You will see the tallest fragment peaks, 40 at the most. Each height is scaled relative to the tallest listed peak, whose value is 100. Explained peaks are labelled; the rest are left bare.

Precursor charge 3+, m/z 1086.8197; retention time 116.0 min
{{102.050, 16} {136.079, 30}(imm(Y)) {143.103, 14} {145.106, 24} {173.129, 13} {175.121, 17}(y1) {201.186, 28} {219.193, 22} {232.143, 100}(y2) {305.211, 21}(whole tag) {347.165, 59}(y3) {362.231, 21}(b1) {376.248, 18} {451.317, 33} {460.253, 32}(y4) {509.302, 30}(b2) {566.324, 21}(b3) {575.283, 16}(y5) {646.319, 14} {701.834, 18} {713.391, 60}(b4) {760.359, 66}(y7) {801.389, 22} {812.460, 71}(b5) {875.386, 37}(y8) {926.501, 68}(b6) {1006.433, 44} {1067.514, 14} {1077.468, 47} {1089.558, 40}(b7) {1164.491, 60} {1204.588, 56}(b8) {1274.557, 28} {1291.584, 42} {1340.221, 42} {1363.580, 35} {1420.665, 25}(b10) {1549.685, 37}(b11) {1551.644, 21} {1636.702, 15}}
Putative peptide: [+304.2054]-GFGFVNYDSEEAASTAQSAM[+15.9949]DGQDLN[+0.9840]GR
Reliability: 0.98
Modifications: an iTRAQ 8-plex tag on the N-terminus, oxidation on M20 and deamidation on N26
Calculated monoisotopic mass: 3257.4362 Da
Matched intensity: 59%
Backbone bonds with an ion: 17 of 27
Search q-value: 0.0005
From protein: RRM domain-containing protein (LLUT_LOCUS29101, A0AAV1Y205)
Precursor neutral mass: 3257.437 Da
Stretches of unproven order: S9-E10, A12-M20, G22-Q23

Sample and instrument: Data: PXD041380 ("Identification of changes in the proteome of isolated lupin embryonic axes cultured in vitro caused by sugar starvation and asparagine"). Species in the dataset: Lupinus albus and Lupinus mutabilis. The study asks how sugar starvation and asparagine feeding change the proteome of lupin embryonic axes, with a focus on lipid breakdown, peroxisomes and autophagy. Embryonic axes of white lupin and Andean lupin were isolated from imbibed seeds and cultured for 96 h in the dark on Heller medium with or without 60 mM sucrose, each with or without 35 mM asparagine. Proteins were compared by multiplexed iTRAQ labelling in three independent experiments. Sample conditions: material: embryonic axes; time: 96 h in vitro culture; medium: Heller medium. Digestion of the proteins employed trypsin. Recorded on Q Exactive.